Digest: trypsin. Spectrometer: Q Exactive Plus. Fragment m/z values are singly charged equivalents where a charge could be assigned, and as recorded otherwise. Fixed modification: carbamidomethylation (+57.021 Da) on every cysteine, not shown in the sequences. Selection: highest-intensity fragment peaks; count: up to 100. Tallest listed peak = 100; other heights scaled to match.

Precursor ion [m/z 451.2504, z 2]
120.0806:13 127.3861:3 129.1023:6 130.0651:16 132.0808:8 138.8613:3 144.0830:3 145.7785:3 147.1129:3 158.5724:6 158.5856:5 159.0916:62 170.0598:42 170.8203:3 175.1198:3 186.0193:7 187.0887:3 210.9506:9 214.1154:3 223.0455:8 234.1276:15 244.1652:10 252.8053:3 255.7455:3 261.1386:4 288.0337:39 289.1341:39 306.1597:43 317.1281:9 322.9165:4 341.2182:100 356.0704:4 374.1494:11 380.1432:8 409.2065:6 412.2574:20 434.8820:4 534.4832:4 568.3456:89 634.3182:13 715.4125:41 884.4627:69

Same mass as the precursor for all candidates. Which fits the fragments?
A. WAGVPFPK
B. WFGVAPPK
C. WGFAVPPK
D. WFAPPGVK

B, namely WFGVAPPK.

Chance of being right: 0.99
What each peak is: [(120.08, "immonium F"), (129.10, "y1-H2O"), (147.11, "y1"), (159.09, "immonium W"), (244.17, "y2"), (306.16, "a2"), (341.22, "y3"), (412.26, "y4"), (568.35, "y6"), (715.41, "y7")]